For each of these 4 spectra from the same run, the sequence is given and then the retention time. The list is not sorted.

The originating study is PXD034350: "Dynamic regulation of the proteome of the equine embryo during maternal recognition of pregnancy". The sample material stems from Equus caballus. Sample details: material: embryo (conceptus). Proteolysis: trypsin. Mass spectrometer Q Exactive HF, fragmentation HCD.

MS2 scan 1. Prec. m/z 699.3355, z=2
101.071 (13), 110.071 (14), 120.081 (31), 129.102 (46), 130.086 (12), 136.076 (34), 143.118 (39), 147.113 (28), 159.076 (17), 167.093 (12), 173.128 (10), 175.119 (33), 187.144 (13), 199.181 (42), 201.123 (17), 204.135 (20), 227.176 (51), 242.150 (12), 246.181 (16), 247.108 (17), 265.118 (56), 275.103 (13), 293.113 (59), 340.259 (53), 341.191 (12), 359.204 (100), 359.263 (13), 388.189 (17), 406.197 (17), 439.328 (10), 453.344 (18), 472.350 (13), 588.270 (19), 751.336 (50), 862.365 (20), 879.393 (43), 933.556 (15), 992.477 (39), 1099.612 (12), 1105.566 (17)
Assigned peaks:
175.119: y1 +R
359.204: y3 +PS
588.270: y5 +ND
751.336: y6 +Y
879.393: y7 +Q
992.477: y8 +L
1105.566: y9 +L
293.113: b2 +EY
406.197: b3 +L
341.191: y3-18
862.365: y7-17
275.103: b2-18
388.189: b3-18
265.118: a2
199.181: internal-LL-28
227.176: internal-LL
242.150: internal-LQ
101.071: imm. Q
136.076: imm. Y
Call: EYLLQYNDPSR (prob. 99%)
RT: 34.0 min

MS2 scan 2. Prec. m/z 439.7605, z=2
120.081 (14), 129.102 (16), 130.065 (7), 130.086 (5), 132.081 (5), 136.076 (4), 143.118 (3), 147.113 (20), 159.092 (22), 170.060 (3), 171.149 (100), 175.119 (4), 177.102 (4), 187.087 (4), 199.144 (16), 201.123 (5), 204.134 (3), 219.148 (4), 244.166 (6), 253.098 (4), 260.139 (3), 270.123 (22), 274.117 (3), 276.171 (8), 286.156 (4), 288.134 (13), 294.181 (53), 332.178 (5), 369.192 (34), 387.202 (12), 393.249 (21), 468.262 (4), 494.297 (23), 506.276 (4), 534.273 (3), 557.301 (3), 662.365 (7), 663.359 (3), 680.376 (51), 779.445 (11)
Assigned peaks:
147.113: y1 +K
294.181: y2 +F
393.249: y3 +V
494.297: y4 +T
680.376: y5 +W
779.445: y6 +V
199.144: b2 +VV
129.102: y1-18
130.086: y1-17
276.171: y2-18
662.365: y5-18
332.178: y5-17^2
468.262: b4-18
171.149: a2
201.123: internal-TV
260.139: internal-WT-28
270.123: internal-WT-18
286.156: internal-VW
288.134: internal-WT
369.192: internal-VWT-18
387.202: internal-VWT
534.273: internal-WTVF
120.081: imm. F
159.092: imm. W
Call: VVWTVFK (prob. 99%)
RT: 37.1 min

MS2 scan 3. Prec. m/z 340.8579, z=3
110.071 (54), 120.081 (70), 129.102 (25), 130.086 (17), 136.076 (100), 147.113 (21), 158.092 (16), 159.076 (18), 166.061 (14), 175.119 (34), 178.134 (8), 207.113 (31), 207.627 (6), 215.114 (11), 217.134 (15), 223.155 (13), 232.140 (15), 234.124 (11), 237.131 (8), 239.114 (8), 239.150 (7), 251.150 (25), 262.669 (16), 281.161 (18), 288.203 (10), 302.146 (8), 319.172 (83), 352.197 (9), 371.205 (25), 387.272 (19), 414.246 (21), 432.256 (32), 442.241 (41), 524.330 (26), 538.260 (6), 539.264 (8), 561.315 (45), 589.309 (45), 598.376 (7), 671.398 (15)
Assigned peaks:
175.119: y1 +R
232.140: y2 +G
319.172: y3 +S
432.256: y4 +L
371.205: b3 +VRD
442.241: b4 +A
589.309: b5 +F
158.092: y1-17
215.114: y2-17
302.146: y3-17
414.246: y4-18
207.627: y4-18^2
561.315: y5-18
281.161: y5-18^2
239.150: b2-17
120.081: b2-17^2
Call: VRDAFLSGR (prob. 99%)
RT: 26.6 min

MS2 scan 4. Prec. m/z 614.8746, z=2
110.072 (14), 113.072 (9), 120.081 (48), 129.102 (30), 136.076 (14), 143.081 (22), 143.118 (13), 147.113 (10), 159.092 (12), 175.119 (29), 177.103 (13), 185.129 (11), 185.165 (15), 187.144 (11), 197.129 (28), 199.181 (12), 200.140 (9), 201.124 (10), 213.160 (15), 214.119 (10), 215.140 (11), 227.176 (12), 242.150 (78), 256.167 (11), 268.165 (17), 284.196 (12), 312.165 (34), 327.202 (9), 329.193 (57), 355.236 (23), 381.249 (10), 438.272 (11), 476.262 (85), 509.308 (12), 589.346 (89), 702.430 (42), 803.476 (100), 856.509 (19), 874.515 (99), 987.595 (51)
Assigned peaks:
175.119: y1 +R
329.193: y3 +PG
476.262: y4 +F
589.346: y5 +L
702.430: y6 +L
803.476: y7 +T
874.515: y8 +A
987.595: y9 +L
143.081: b2 +AA
242.150: b3 +V
355.236: b4 +L
312.165: y3-17
856.509: y8-18
509.308: b6-18
185.129: internal-LA
185.165: internal-VL-28
187.144: internal-TL-28
197.129: internal-TL-18
199.181: internal-LL-28
213.160: internal-VL
215.140: internal-TL
227.176: internal-LL
284.196: internal-AVL
120.081: imm. F
Call: AAVLATLLFPGR (prob. 99%)
RT: 44.3 min